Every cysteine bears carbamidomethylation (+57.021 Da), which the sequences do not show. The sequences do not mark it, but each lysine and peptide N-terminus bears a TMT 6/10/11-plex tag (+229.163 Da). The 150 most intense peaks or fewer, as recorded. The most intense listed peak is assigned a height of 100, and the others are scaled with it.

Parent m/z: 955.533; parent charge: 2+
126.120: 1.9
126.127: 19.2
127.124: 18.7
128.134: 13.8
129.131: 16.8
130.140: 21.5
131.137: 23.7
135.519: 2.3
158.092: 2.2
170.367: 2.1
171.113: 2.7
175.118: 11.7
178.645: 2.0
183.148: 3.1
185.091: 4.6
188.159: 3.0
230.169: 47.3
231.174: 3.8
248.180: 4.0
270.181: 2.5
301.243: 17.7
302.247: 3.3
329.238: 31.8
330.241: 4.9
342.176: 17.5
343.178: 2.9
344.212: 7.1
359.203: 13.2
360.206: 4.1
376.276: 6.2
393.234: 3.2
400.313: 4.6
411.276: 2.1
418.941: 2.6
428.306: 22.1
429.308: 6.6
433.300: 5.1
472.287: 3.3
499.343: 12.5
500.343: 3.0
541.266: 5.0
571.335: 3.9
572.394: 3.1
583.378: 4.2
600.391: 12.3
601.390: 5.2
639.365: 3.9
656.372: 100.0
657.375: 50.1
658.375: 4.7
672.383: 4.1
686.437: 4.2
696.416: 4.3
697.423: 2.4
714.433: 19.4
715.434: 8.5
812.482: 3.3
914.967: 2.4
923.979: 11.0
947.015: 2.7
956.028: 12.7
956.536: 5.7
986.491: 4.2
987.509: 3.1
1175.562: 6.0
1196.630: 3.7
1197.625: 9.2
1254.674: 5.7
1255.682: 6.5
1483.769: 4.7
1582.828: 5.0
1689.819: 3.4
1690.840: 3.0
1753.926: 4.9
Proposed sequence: VVATNPIGTGDPSIPSR, near certain
Modified residues: only the fixed ones
Calculated mass: 1909.0472 Da
Share of listed intensity explained: 79%
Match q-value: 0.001
From protein: Contactin-5 (Cntn5, P68500)
Organism: Mus musculus
Measured neutral mass: 1909.051 Da
Interpreted peaks: 126.120 tag reporter, 126.127 tag reporter, 127.124 tag reporter, 128.134 tag reporter, 129.131 tag reporter, 130.140 tag reporter, 131.137 tag reporter, 158.092 y1-NH3, 171.113 int(VA), 175.118 y1, 185.091 int(PS), 230.169 cleaved tag, 231.174 cleaved tag iso1, 301.243 a1, 302.247 a1 iso1, 329.238 b1, 330.241 b1 iso1, 342.176 y3-NH3, 343.178 y3-NH3 iso1, 359.203 y3, 360.206 y3 iso1, 400.313 a2, 428.306 b2, 429.308 b2 iso1, 472.287 y4, 499.343 b3, 500.343 b3 iso1, 572.394 a4, 600.391 b4, 601.390 b4 iso1, 656.372 y6, 657.375 y6 iso1, 658.375 y6 iso2, 686.437 a5, 696.416 b5-H2O, 697.423 b5-H2O iso1, 714.433 b5, 715.434 b5 iso1, 947.015 precursor-NH3^2, 986.491 y10, 1196.630 y12

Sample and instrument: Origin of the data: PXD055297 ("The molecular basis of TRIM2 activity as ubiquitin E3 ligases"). Organisms in this study: Homo sapiens and Mus musculus. Sample details: method: TMT isobaric labelling, high pH reversed-phase fractionation, nanoLC-MS/MS DDA; fraction: fraction 11. Protein cleavage by trypsin. Fragmentation technique: HCD.